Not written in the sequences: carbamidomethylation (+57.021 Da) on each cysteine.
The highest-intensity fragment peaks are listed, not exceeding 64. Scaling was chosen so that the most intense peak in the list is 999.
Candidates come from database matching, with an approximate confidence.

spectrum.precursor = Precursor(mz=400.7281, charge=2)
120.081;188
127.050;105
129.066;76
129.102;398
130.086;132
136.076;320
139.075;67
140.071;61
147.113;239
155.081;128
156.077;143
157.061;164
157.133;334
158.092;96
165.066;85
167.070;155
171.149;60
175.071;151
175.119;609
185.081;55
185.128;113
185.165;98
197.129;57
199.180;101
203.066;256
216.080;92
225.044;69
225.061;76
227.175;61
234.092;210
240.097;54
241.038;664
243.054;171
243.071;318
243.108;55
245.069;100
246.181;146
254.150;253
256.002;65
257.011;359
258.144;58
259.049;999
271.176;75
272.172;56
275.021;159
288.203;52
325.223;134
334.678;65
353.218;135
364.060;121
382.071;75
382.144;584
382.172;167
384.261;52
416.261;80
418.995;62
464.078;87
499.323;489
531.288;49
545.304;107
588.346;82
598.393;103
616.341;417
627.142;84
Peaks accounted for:
y1 +K	147.113
y2 +V	246.181
y5 +PGV	499.323
y6 +V	598.393
b2 +SD	203.066
y1-18	129.102
y1-17	130.086
y4-18	384.261
a2	175.071
Candidate: SDVPGVVK, 90%
Modifications: none
Chemical formula: C35H61N9O12
Matched intensity: 18%
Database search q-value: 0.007
From protein: Isoform 2 of 5'-AMP-activated protein kinase catalytic subunit alpha-1 (PRKAA1, Q13131-2)
Protein positions: 123-130
Taxon: Homo sapiens
Neutral mass: 799.442 Da

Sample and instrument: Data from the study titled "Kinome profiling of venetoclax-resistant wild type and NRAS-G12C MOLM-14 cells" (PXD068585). Sample: Homo sapiens. Conditions of this sample: strain: MOLM-14; material: cells; genotype: NRAS G12C; extract: multiplexed kinase inhibitor bead enrichment. The protease here was trypsin. The fragmentation method was HCD, and the measurements were made on Q Exactive HF.